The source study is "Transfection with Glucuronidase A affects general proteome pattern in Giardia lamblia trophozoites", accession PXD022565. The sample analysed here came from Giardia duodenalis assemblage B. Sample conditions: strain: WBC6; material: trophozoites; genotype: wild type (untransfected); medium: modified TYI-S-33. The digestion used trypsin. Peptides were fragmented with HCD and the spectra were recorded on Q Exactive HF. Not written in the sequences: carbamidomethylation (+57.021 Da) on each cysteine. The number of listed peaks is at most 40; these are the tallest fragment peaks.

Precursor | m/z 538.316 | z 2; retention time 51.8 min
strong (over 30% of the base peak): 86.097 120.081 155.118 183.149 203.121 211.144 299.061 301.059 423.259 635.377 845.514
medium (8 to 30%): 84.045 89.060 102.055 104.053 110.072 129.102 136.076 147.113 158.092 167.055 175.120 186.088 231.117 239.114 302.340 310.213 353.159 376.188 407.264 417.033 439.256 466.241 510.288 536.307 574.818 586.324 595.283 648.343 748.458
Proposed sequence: VMPLVEFLK, secure, 99%
PTMs: none | Formula: C52H86N10O12S | Share of listed intensity explained: 63% | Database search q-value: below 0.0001 | Measured neutral mass: 1074.617 Da | Residues the ladder does not order: V1-M2, F7-L8
Fragment ions: 84.045 -> immonium E-H2O, 86.097 -> immonium L/I, 102.055 -> immonium E, 104.053 -> immonium M, 120.081 -> immonium F, 129.102 -> y1-H2O, 147.113 -> y1, 183.149 -> internal PL-CO, 203.121 -> a2, 211.144 -> internal PL, 231.117 -> b2, 310.213 -> internal PLV, 376.188 -> internal VEF, 407.264 -> y3, 423.259 -> y7(2+), 439.256 -> internal PLVE, 536.307 -> y4, 586.324 -> internal PLVEF, 635.377 -> y5, 748.458 -> y6, 845.514 -> y7